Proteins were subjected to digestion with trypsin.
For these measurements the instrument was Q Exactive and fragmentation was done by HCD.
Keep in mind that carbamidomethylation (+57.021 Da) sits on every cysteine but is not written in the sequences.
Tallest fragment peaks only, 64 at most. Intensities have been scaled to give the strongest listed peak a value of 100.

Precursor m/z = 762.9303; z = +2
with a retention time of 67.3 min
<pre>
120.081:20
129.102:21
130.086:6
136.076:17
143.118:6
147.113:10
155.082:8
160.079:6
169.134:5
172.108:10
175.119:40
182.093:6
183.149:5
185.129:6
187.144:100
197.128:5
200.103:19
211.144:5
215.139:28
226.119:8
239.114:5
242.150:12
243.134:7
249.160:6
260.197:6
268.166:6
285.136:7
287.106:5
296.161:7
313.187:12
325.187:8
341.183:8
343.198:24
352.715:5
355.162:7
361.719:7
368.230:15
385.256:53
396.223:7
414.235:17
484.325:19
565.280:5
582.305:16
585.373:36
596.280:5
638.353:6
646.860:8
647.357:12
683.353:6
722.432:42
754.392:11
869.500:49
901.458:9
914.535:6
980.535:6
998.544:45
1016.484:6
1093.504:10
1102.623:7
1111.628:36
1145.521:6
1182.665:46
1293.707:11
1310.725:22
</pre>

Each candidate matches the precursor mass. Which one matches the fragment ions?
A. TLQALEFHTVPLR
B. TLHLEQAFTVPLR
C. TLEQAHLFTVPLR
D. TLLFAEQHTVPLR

A
Matched b and y ions by option: 14 for A, 6 for B, 6 for C and 8 for D.

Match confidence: very high, 99%
Fragment assignments: 187.144 (a2), 385.256 (y3), 869.500 (y7), 1182.665 (y10), 998.544 (y8), 722.432 (y6), 175.119 (y1), 1111.628 (y9), 585.373 (y5), 215.139 (b2), 343.198 (b3), 1310.725 (y11), 120.081 (Imm-F), 484.325 (y4), 200.103 (int QA), 414.235 (b4), 368.230 (y3-17), 647.357 (y11-17^2+), 313.187 (int LQA), 242.150 (int LQ), 1293.707 (y11-17), 172.108 (int QA-28), 646.860 (y11-18^2+), 325.187 (b3-18), 243.134 (int LE), 361.719 (y6^2+), 285.136 (int FH), 396.223 (b4-18), 980.535 (y8-18), 185.129 (int AL), 638.353 (b6-18), 197.128 (b2-18), 239.114 (int HT), 211.144 (int PL), 352.715 (y6-18^2+), 183.149 (int PL-28)